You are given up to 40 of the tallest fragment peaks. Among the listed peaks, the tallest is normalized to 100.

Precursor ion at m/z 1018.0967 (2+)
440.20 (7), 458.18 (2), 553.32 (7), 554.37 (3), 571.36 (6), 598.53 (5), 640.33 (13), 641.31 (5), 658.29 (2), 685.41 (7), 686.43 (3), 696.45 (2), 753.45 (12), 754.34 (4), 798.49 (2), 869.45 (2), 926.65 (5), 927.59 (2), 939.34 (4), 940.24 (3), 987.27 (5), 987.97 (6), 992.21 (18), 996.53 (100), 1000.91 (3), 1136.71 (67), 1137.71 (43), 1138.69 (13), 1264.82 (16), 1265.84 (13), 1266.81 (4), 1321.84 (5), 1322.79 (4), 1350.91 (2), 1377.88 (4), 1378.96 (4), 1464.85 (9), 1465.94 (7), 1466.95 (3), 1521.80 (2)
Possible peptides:
1) [Carbamidomethyl]-TPTTLSIKPLGAISPVLNR	85%
2) something unlisted	15%
Modifications: carbamidomethylation on the N-terminus | Monoisotopic mass: 2034.1837 Da | Mass error: -2.4 ppm | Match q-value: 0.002 | Taxon: Mus musculus | Measured neutral mass: 2034.179 Da | Order not fixed by the main ion series: P2-T4, P15-R19
Matched peaks: [(598.53, "y5"), (685.41, "y6"), (798.49, "y7"), (869.45, "y8"), (926.65, "y9"), (1136.71, "y11"), (1264.82, "y12"), (1377.88, "y13"), (1464.85, "y14"), (939.34, "y18++"), (458.18, "b4"), (571.36, "b5"), (658.29, "b6"), (996.53, "b9"), (1350.91, "b13"), (440.20, "b4-H2O"), (553.32, "b5-H2O"), (640.33, "b6-H2O"), (753.45, "b7-H2O"), (554.37, "b5-H2O M+1"), (686.43, "y6 M+1"), (754.34, "b7-H2O M+1"), (927.59, "y9 M+1"), (1137.71, "y11 M+1"), (1265.84, "y12 M+1"), (1378.96, "y13 M+1"), (1465.94, "y14 M+1")]

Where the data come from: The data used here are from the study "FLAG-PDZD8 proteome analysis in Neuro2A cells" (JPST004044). Derived from Mus musculus. The sample: strain: Neuro2A; material: cells; extract: FLAG immunoprecipitate. Digestion protease: trypsin. Acquired on LTQ Orbitrap. Fragments were measured at unit resolution, so match them within 0.5 m/z.